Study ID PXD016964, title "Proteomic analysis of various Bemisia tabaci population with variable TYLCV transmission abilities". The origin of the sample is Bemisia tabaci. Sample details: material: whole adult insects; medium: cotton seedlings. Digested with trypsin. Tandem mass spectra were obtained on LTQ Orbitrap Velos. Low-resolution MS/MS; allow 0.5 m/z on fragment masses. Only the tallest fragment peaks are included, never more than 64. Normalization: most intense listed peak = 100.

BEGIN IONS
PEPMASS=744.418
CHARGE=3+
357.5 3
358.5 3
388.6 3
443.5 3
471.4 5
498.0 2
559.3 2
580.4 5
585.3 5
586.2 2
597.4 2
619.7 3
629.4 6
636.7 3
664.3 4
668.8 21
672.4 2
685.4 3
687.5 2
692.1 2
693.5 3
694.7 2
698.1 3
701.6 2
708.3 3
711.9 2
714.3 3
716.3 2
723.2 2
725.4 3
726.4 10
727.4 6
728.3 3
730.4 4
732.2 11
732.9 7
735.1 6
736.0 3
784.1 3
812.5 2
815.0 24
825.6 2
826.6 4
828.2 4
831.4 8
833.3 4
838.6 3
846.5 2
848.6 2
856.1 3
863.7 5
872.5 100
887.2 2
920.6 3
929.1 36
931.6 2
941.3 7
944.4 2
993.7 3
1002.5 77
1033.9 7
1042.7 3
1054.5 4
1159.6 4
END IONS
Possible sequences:
1) QVFIDENLLSQLTNLDKLK (prob. 99%)
Modifications: none
Elemental formula: C100H167N25O32
Theoretical neutral mass: 2230.2209 Da
Cleavages seen: 9 of 18
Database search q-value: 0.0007
Protein: Ribosome-recycling factor, mitochondrial (BEMITA_LOCUS3565, A0A9P0A678)
Species: Bemisia tabaci
Measured neutral mass: 2230.232 Da
Stretches of unproven order: Q1-V2, L8-Q11, N14-K19
Fragment assignments: 872.5 y15++, 1002.5 y17++, 929.1 y16++, 815.0 y14++, 668.8 y17+++, 732.2 b6, 831.4 y7, 730.4 y6, 693.5 y12++, 944.4 y8